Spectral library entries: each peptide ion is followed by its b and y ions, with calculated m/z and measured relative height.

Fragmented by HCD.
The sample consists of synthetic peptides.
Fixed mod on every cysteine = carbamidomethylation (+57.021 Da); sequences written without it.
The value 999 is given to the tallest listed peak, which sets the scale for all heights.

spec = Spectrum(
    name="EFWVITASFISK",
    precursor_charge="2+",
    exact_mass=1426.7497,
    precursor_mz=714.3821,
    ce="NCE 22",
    ions=[(147.113,23,"y1+"),(234.145,91,"y2+"),(277.118,196,"b2+"),(347.229,31,"y3+"),(463.198,374,"b3+"),(483.287,7,"y9++"),(494.297,69,"y4+"),(562.266,304,"b4+"),(576.327,243,"y10++"),(581.329,151,"y5+"),(649.861,8,"y11++"),(652.366,251,"y6+"),(675.350,132,"b5+"),(753.414,832,"y7+"),(776.398,44,"b6+"),(847.435,16,"b7+"),(866.498,999,"y8+"),(934.467,15,"b8+"),(965.567,486,"y9+"),(1151.646,267,"y10+"),(1194.619,19,"b10+")]
)

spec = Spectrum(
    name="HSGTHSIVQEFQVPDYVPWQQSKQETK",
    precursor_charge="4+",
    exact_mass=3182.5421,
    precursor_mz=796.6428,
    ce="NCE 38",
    ions=[(147.113,205,"y1+"),(225.098,112,"b2+"),(248.160,196,"y2+"),(260.617,173,"b5++"),(282.120,57,"b3+"),(304.133,649,"b6++"),(360.675,362,"b7++"),(377.203,65,"y3+"),(383.167,135,"b4+"),(410.209,269,"b8++"),(474.238,556,"b9++"),(505.262,147,"y4+"),(520.226,260,"b5+"),(538.760,982,"b10++"),(581.796,52,"y9++"),(607.258,296,"b6+"),(609.288,43,"b16+++"),(612.294,224,"b11++"),(630.323,370,"y10++"),(633.357,121,"y5+"),(654.330,66,"y16+++"),(676.323,290,"b12++"),(779.375,59,"b20+++"),(819.411,483,"b8+"),(848.447,168,"y7+"),(947.469,214,"b9+"),(976.506,193,"y8+"),(1076.512,213,"b10+"),(1162.585,125,"y9+"),(1223.580,149,"b11+"),(1259.638,999,"y10+"),(1351.639,99,"b12+"),(1358.706,78,"y11+"),(1450.707,56,"b13+"),(1733.849,69,"y14+")]
)

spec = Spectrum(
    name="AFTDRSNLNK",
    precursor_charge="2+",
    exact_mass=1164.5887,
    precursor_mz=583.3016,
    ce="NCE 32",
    ions=[(147.113,999,"y1+"),(219.113,447,"b2+"),(261.156,755,"y2+"),(320.160,57,"b3+"),(366.212,170,"y6++"),(374.240,93,"y3+"),(453.227,65,"b8++"),(474.249,245,"y8++"),(510.249,59,"b9++"),(547.783,307,"y9++"),(591.289,112,"b5+"),(678.321,60,"b6+"),(731.416,140,"y6+"),(792.363,755,"b7+"),(846.443,135,"y7+"),(905.448,914,"b8+"),(947.490,768,"y8+"),(1019.490,890,"b9+"),(1094.559,38,"y9+")]
)

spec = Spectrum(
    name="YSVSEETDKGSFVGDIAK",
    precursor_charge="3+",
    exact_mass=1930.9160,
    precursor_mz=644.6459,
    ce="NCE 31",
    ions=[(147.113,322,"y1+"),(218.150,220,"y2+"),(251.103,470,"b2+"),(331.234,144,"y3+"),(446.261,32,"y4+"),(503.282,162,"y5+"),(511.287,40,"y10++"),(602.351,103,"y6+"),(619.325,89,"y12++"),(683.846,127,"y13++"),(748.367,225,"y14++"),(791.883,999,"y15++"),(836.451,88,"y8+"),(841.418,574,"y16++"),(884.934,584,"y17++"),(893.473,186,"y9+"),(1021.568,81,"y10+"),(1136.595,56,"y11+")]
)

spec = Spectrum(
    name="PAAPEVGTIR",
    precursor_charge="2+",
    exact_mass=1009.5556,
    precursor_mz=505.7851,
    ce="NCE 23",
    ions=[(169.097,380,"b2+"),(175.119,14,"y1+"),(240.134,709,"b3+"),(288.203,5,"y2+"),(337.187,12,"b4+"),(386.222,196,"y7++"),(389.251,8,"y3+"),(421.740,280,"y8++"),(446.272,70,"y4+"),(457.259,5,"y9++"),(466.230,24,"b5+"),(545.341,58,"y5+"),(565.298,34,"b6+"),(622.320,4,"b7+"),(674.383,41,"y6+"),(723.367,4,"b8+"),(771.436,999,"y7+"),(836.451,4,"b9+"),(842.473,370,"y8+"),(913.510,160,"y9+")]
)

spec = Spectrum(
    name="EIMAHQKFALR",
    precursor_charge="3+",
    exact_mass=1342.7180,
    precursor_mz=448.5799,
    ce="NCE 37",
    ions=[(175.119,999,"y1+"),(243.134,29,"b2+"),(288.203,85,"y2+"),(359.240,172,"y3+"),(450.264,301,"y7++"),(485.783,76,"y8++"),(506.309,268,"y4+"),(551.303,63,"y9++"),(634.404,304,"y5+"),(762.462,390,"y6+"),(899.521,51,"y7+"),(970.558,23,"y8+")]
)

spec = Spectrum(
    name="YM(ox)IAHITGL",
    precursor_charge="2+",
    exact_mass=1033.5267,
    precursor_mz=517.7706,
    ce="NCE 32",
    ions=[(132.102,999,"y1+"),(189.123,665,"y2+"),(290.171,335,"y3+"),(311.106,570,"b2+"),(316.647,266,"b5++"),(540.314,246,"y5+"),(611.351,197,"y6+"),(632.286,771,"b5+"),(724.435,519,"y7+"),(745.370,207,"b6+"),(871.471,245,"y8+")]
)

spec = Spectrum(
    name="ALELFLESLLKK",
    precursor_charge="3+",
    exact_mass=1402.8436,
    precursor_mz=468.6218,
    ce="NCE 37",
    ions=[(147.113,340,"y1+"),(185.128,982,"b2+"),(251.192,14,"y4++"),(275.208,877,"y2+"),(294.708,31,"y5++"),(314.171,297,"b3+"),(359.229,17,"y6++"),(388.292,530,"y3+"),(415.771,125,"y7++"),(427.255,71,"b4+"),(489.305,170,"y8++"),(501.376,221,"y4+"),(545.847,61,"y9++"),(574.324,46,"b5+"),(588.408,825,"y5+"),(610.368,20,"y10++"),(717.451,999,"y6+"),(830.535,844,"y7+"),(977.603,515,"y8+"),(1090.687,64,"y9+"),(1219.730,10,"y10+")]
)

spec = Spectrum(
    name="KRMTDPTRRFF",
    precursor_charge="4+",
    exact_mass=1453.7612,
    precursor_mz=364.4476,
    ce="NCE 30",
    ions=[(166.086,16,"y1+"),(208.626,3,"b3++"),(259.149,7,"b4++"),(275.157,17,"y6+++"),(285.203,3,"b2+"),(313.155,4,"y2+"),(313.182,2,"y4++"),(316.663,32,"b5++"),(329.512,2,"b8+++"),(347.182,4,"y8+++"),(363.706,19,"y5++"),(365.189,5,"b6++"),(412.232,999,"y6++"),(416.244,4,"b3+"),(442.896,92,"y10+++"),(469.256,7,"y3+"),(469.746,63,"y7++"),(517.292,8,"b4+"),(520.270,73,"y8++"),(585.790,38,"y9++"),(632.318,12,"b5+")]
)

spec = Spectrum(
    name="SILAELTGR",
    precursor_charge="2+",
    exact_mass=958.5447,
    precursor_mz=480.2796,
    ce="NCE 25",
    ions=[(175.119,9,"y1+"),(201.123,556,"b2+"),(232.140,53,"y2+"),(288.161,6,"y5++"),(314.207,214,"b3+"),(323.680,6,"y6++"),(333.188,114,"y3+"),(380.222,187,"y7++"),(385.245,54,"b4+"),(436.764,7,"y8++"),(446.272,197,"y4+"),(514.287,22,"b5+"),(575.315,431,"y5+"),(627.371,5,"b6+"),(646.352,736,"y6+"),(728.419,3,"b7+"),(759.436,999,"y7+")]
)

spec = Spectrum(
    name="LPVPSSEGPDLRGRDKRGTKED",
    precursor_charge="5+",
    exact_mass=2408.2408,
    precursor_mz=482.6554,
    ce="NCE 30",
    ions=[(134.045,75,"y1+"),(211.144,263,"b2+"),(263.087,12,"y2+"),(310.213,85,"b3+"),(417.227,252,"y7++"),(474.741,12,"y8++"),(477.599,781,"y12+++"),(526.274,974,"b15+++"),(548.292,34,"y14+++"),(549.251,17,"y5+"),(567.299,236,"y15+++"),(610.314,100,"y16+++"),(639.324,378,"y17+++"),(668.335,849,"y18+++"),(700.686,999,"y19+++"),(715.895,63,"y12++"),(716.394,49,"b20+++"),(733.709,16,"y20+++"),(833.448,51,"y7+"),(850.445,15,"y15++")]
)

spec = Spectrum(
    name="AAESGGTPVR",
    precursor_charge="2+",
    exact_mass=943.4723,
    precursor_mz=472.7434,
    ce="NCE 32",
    ions=[(143.081,617,"b2+"),(175.119,573,"y1+"),(371.240,437,"y3+"),(529.309,249,"y5+"),(586.331,622,"y6+"),(673.363,999,"y7+"),(802.405,373,"y8+")]
)

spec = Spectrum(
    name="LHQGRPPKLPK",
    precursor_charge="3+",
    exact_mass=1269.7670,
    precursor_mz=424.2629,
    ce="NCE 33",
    ions=[(147.113,999,"y1+"),(244.166,820,"y2+"),(251.150,765,"b2+"),(357.250,102,"y3+"),(446.790,129,"y8++"),(457.770,197,"b8++"),(510.819,600,"y9++"),(579.349,329,"y10++"),(914.532,144,"b8+")]
)